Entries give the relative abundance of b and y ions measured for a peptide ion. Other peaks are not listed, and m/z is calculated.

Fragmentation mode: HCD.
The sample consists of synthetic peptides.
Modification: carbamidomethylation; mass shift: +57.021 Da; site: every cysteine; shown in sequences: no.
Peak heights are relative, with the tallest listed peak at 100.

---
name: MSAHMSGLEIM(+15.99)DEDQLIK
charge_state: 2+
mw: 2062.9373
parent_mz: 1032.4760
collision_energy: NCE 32
moz: [427.18,1506.74,1057.48,944.40,558.22,147.11,260.20,745.41,887.92,815.35,501.34,645.25,1637.78,702.27,1419.70,373.28,860.44,1563.61,724.80,782.31,1249.60,1007.47]
intensity: [100,51,49,48,40,36,36,35,32,29,25,25,25,24,21,19,17,17,16,16,14,13]
label: ["b4","y13","b10","b9","b5","y1","y2","y6","y15²⁺","b8","y4","b6","y14","b7","y12","y3","y7","b14","b13²⁺","b14²⁺","y10","y8"]

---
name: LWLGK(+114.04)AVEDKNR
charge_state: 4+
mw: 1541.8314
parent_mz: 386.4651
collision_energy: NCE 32
moz: [831.43,661.33,537.29,760.39,532.28,416.22,300.17,565.80,175.12,417.26,266.65,289.16,380.70,413.25,358.53,331.17,209.13,622.34,470.28]
intensity: [100,99,82,61,56,50,49,47,39,38,26,25,17,15,13,11,8,8,5]
label: ["y7","y5","y8²⁺","y6","y4","y7²⁺","b2","y9²⁺","y1","y3","y4²⁺","y2","y6²⁺","b3","y8³⁺","y5²⁺","y3²⁺","y10²⁺","b4"]

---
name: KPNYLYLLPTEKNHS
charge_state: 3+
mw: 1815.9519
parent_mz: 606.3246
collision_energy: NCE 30
moz: [812.39,892.49,406.70,779.41,1005.58,616.35,715.34,463.24,614.29,925.47,357.15,485.25,390.21,446.75,601.31,844.94,226.15,243.11,358.17,503.26,787.93,1038.56,739.39]
intensity: [100,78,77,52,25,19,14,7,7,7,5,5,4,4,4,4,3,3,2,2,2,2,1]
label: ["y7","b7","y7²⁺","b6","b8","b5","y6","y8²⁺","y5","y8","y3","y4","b6²⁺","b7²⁺","y10²⁺","y14²⁺","b2","y2","y6²⁺","b4","b13²⁺","y9","y12²⁺"]

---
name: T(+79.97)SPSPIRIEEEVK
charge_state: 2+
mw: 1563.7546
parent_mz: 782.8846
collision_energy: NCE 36
moz: [147.11,246.18,648.86,1199.66,1112.63,692.38,1296.72,1383.75,556.82,504.27,375.22,600.34,902.49,633.31,1015.58,746.39]
intensity: [100,90,85,69,64,43,41,23,20,17,11,8,7,6,5,4]
label: ["y1","y2","y11²⁺","y10","y9","y12²⁺","y11","y12","y9²⁺","y4","y3","y10²⁺","y7","y5","y8","y6"]

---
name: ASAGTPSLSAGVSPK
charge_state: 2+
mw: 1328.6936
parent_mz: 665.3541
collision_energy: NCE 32
moz: [942.53,471.77,331.20,645.36,159.08,845.47,244.17,388.18,1100.59,230.11,487.29,758.44,558.32,287.14,1043.57,522.29,1171.63,147.11,430.27]
intensity: [100,28,16,15,13,13,11,9,9,8,8,8,7,6,4,3,3,2,2]
label: ["y10","y10²⁺","y3","y7","b2","y9","y2","b5","y12","b3","y5","y8","y6","b4","y11","y11²⁺","y13","y1","y4"]

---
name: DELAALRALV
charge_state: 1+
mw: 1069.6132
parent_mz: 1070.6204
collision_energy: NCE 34
moz: [955.59,826.55,769.42,500.24,429.20,358.16,953.54,613.32,840.46,245.08,458.31,571.39,713.47,642.43,231.17]
intensity: [100,48,34,33,31,24,15,13,13,12,8,5,4,3,2]
label: ["y9","y8","b7","b5","b4","b3","b9","b6","b8","b2","y4","y5","y7","y6","y2"]

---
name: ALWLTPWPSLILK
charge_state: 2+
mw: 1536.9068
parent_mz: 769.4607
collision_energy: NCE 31
moz: [953.58,670.45,371.21,1054.63,1167.71,856.53,585.34,484.29,185.13,260.20,477.29,147.11,373.28,527.82,1353.79,486.36,573.40]
intensity: [100,60,47,45,18,12,11,10,9,7,6,5,5,4,4,3,2]
label: ["y8","y6","b3","y9","y10","y7","b5","b4","b2","y2","y8²⁺","y1","y3","y9²⁺","y11","y4","y5"]